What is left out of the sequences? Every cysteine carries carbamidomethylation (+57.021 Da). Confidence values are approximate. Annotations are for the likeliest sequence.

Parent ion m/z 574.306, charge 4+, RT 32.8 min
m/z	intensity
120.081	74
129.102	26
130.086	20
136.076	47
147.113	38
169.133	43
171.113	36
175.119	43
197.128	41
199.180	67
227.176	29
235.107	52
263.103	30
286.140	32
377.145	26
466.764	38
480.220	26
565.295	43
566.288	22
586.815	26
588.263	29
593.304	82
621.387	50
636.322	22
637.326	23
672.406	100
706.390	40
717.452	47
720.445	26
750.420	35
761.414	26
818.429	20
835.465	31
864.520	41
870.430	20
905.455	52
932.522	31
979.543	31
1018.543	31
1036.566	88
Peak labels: 175.12 y1, 761.41 y6, 586.82 y10++, 227.18 b2, 199.18 a2, 120.08 imm F
Matches:
1. ILPVFDEPPNPTNVEESLKR 60%
Precursor neutral mass: 2293.195 Da

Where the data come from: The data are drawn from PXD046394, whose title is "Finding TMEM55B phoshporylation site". organism=Homo sapiens. Sample conditions: strain: U2OS; material: cells; genotype: TMEM55B wild type-GFP expression (adenovirus); treatment: sodium arsenite; dose: 300 µM; time: 2 h; extract: GFP pull-down, gel band, chymotrypsin digest. Instrument: Orbitrap Fusion Lumos, HCD.